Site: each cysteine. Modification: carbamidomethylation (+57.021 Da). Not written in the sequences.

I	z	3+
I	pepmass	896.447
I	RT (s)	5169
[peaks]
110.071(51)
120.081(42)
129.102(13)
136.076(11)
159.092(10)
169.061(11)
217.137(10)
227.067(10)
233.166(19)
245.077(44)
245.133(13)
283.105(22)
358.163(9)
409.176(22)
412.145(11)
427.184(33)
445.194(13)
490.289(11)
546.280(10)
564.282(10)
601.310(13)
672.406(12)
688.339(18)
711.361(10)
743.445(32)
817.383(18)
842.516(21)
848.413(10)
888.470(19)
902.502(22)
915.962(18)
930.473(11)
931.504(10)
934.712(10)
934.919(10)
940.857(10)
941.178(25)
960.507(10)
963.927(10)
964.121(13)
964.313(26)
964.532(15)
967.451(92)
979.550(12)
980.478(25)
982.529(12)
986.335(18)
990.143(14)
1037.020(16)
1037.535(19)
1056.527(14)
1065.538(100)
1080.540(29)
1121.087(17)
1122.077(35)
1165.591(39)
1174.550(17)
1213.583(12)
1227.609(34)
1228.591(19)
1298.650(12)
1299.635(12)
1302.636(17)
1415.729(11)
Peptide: EDLSLGLETQWLKDELESGPNWK - 50%; EDISLGLETQWLKDELESGPNWK - 50%
I/L variants: identical fragment masses.
Peaks accounted for, assuming the first:
1065.538 → y18^2
245.077 → b2
1165.591 → y20^2
1122.077 → y19^2
427.184 → b4-18
980.478 → y16^2
817.383 → y7
915.962 → y15^2
688.339 → y6
1302.636 → y11
1174.550 → y10
1037.020 → y17^2
1056.527 → y18-18^2
445.194 → b4
129.102 → y1-18
601.310 → y5
1415.729 → y12
930.473 → y8
227.067 → b2-18
159.092 → immonium W
358.163 → b3

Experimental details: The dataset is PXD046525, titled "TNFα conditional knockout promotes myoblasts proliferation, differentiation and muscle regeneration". The sample comes from Mus musculus. The sample: material: primary myoblasts; genotype: floxed control (Tnf flox); time: 2 days differentiation; extract: cytoplasmic protein fraction. Cleavage enzyme: trypsin. Measured on Orbitrap Exploris 480 (HCD).